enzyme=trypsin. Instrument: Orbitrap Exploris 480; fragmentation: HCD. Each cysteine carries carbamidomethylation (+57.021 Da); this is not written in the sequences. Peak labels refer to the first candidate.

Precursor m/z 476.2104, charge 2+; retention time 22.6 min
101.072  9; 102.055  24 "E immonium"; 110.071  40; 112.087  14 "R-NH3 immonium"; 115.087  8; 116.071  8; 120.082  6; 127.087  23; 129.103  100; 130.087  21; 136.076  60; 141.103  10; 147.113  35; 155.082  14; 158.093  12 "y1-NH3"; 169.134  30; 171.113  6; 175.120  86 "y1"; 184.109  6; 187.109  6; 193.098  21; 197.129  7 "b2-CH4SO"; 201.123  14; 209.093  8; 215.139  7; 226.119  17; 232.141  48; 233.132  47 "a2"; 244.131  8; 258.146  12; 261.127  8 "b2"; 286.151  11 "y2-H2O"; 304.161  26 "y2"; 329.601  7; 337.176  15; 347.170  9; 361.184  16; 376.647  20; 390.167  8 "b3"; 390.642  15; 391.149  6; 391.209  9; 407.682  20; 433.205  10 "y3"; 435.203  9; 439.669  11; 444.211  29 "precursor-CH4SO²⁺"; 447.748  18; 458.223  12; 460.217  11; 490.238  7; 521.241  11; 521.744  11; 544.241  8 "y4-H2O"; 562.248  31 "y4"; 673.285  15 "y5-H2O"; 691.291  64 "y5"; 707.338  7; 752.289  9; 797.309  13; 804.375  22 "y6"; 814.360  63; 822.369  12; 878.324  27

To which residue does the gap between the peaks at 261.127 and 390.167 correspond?
A difference of 129.040 is observed; it matches glutamate (E), residue mass 129.043.

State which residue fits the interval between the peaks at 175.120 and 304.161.
Spacing 129.041 -> glutamate (E), residue mass 129.043.

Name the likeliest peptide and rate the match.
M[+15.9949]LEEEER, probability 99%

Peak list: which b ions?
b2 and b3.